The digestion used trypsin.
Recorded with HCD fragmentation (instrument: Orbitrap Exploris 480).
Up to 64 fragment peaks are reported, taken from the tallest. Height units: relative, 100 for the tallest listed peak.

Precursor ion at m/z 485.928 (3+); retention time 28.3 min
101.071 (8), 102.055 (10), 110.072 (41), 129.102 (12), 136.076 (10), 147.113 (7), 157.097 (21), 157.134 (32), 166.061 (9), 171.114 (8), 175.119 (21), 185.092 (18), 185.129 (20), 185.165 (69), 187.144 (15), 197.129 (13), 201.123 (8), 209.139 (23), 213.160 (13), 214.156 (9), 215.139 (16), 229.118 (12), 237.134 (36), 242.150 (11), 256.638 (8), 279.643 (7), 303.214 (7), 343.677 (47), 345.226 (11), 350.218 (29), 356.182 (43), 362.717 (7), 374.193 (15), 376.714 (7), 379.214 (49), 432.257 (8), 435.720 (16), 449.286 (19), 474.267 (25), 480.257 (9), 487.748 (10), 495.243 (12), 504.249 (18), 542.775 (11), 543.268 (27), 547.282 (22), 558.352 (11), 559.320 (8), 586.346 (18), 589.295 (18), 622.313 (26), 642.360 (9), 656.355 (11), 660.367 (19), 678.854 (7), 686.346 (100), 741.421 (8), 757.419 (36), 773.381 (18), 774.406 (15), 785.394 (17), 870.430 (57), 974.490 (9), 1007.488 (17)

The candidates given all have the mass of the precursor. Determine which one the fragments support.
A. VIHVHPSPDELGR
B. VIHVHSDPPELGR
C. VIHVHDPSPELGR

The answer is A. Matches (b and y ions) = 17 for A, 13 for B and 13 for C.

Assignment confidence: 99%
Labelled peaks: immonium E 102.055; immonium H 110.072; int. PS-CO 157.097; int. LG 171.114; y1 175.119; int. PS 185.092; a2 185.165; int. HV-CO 209.139; b2 213.160; int. HV 237.134; y6 2+ 343.677; y3 345.226; b3 350.218; int. HVH 374.193; b7-H2O 2+ 376.714; y8 2+ 435.720; b4 449.286; y4 474.267; prec-NH3 3+ 480.257; y9-H2O 2+ 495.243; y9 2+ 504.249; a5 558.352; b5 586.346; y5 589.295; y11 2+ 622.313; y12 2+ 678.854; y6 686.346; y7 773.381; y8 870.430; y9 1007.488